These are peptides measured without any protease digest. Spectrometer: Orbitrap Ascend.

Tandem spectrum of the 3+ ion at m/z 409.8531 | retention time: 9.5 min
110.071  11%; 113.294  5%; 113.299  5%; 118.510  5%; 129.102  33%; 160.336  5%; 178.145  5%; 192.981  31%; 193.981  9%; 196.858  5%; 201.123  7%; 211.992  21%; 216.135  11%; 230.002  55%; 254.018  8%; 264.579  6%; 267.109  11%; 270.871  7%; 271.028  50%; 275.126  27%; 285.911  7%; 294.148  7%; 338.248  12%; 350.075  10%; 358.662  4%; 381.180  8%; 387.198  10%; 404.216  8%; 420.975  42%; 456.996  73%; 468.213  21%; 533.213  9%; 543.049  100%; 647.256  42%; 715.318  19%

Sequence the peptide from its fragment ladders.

The precursor sits at m/z 409.8531 with charge 3+, so the neutral mass is 1226.537 Da.

y series, read from the C-terminus, starting from water plus a proton (19.018):
y2 294.148: +275.130 = perhaps F + Q, or K + M(+15.99) (order unknown)
y3 381.180: +87.032 = S
y4 468.213: +87.033 = S
Whole peptide (MH+) minus the last y ion: 759.33 = a stretch that the mass alone does not identify

b ions in order from the N-terminus, measured from a proton (1.007):
b2 275.126: +274.119 = tentatively H + H
b4 533.213: +258.087 = tentatively E + E
b5 647.256: +114.043 = N

Between the cleavages of b 647.256 and y 468.213, by the precursor mass: 113.08 = L/I

Result: (274.119 Da)(258.087 Da)NLSS(275.130 Da), incomplete where a mass is shown. Any L could be I.

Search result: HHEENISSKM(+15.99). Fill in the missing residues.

274.119 Da is HH, whose residues add up to 274.118.
258.087 Da is EE, whose residues add up to 258.085.
275.130 Da is KM(+15.99), whose residues add up to 275.130.
Calculated mass 1226.535 Da; observed 1226.537 Da.

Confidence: very high, 99%
Fragment annotation: 110.071 imm(H) | 267.109 b4++ | 275.126 b2 | 294.148 y2 | 381.180 y3 | 404.216 y4-CH4SO | 468.213 y4 | 533.213 b4 | 647.256 b5